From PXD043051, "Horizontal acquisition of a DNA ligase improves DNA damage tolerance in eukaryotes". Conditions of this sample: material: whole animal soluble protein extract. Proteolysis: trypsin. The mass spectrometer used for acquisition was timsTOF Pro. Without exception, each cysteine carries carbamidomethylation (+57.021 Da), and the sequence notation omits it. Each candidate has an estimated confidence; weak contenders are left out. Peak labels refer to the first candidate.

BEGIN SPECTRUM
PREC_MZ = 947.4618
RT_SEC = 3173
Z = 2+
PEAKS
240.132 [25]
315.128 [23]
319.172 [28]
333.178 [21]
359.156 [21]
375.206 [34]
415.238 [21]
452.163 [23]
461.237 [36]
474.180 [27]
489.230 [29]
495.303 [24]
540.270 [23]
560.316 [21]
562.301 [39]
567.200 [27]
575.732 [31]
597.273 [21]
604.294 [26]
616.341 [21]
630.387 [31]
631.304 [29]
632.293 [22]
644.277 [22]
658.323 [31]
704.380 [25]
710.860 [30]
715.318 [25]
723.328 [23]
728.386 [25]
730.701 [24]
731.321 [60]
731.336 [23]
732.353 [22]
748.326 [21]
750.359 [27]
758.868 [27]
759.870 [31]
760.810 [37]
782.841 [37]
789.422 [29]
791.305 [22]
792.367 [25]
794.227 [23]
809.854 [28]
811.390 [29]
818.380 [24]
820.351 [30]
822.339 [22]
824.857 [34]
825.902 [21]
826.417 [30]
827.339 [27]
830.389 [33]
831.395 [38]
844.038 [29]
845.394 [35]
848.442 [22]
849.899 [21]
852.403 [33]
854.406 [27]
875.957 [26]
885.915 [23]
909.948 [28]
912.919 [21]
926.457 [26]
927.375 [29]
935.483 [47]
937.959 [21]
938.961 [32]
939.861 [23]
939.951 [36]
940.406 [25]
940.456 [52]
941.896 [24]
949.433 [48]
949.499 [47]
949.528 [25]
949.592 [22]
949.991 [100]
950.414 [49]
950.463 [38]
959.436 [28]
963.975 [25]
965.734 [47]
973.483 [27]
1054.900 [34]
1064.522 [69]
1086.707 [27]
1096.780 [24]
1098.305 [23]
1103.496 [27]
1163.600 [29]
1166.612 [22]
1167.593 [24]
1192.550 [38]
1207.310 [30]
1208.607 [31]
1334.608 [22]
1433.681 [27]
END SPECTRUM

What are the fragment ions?
y3 +GEK 333.178
y4 +Q 461.237
y8 935.483
y9 +E 1064.522
y10 +V 1163.600
y12^2+ +EK 710.860
y14^2+ +DD 825.902
y15^2+ +G 854.406
b4 359.156
b5 +D 474.180
b7 +EK 731.321
b8 +V 830.389
b9 +E 959.436
b12 +FDI 1334.608
b13 +V 1433.681
y13-17^2+ 759.870
y15-18^2+ 845.394
parent-17^2+ 938.961
internal QGE 315.128

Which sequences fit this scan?
SVGDDEKVEFDIVQGEK
How sure: 99%

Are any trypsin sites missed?
Uncut after K7; total 1.